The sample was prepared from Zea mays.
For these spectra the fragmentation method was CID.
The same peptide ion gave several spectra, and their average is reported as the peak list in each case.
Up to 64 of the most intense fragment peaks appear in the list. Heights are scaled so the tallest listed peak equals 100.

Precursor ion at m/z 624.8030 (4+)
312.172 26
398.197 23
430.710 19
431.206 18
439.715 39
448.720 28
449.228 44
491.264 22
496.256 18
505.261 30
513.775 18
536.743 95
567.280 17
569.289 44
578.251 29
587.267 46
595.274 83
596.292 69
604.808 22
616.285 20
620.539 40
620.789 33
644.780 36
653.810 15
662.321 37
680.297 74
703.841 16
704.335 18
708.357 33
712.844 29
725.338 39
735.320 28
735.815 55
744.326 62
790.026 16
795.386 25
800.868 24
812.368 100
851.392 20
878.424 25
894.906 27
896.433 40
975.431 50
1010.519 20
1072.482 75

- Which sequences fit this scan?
  KAEEHLSTLQADTPYSEFHHR, 0.99

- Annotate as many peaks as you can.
  y(2) 312.172, y(3) 449.228, y(4) 596.292, y(5) 725.338, y(6) 812.368, y(7) 975.431, y(8) 1072.482, y(8)^2 536.743, y(9)^2 587.267, y(10)^2 644.780, y(11)^2 680.297, y(12)^2 744.326, y(13)^2 800.868, y(14)^2 851.392, y(15)^2 894.906, y(20)^3 790.026, b(5) 595.274, b(6) 708.357, b(7) 795.386, b(7)^2 398.197, b(8) 896.433, b(8)^2 448.720, b(9)^2 505.261, b(10)^2 569.289, b(11)^2 604.808, b(12)^2 662.321, b(13)^2 712.844, y(12)-18^2 735.320, y(12)-17^2 735.815, b(5)-17 578.251, b(8)-18 878.424, b(8)-18^2 439.715, b(9)-18^2 496.256, b(12)-17^2 653.810, b(13)-18^2 703.841, b(13)-17^2 704.335, a(5) 567.280, precursor-17^4 620.539, precursor-17^4 M+1 620.789

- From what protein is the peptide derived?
  Sucrose synthase 2 (SUS1, P49036), residues 215 to 235.

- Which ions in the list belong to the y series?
  y2, y3, y4, y5, y6, y7, y8, y9, y10, y11, y12, y13, y14, y15 and y20.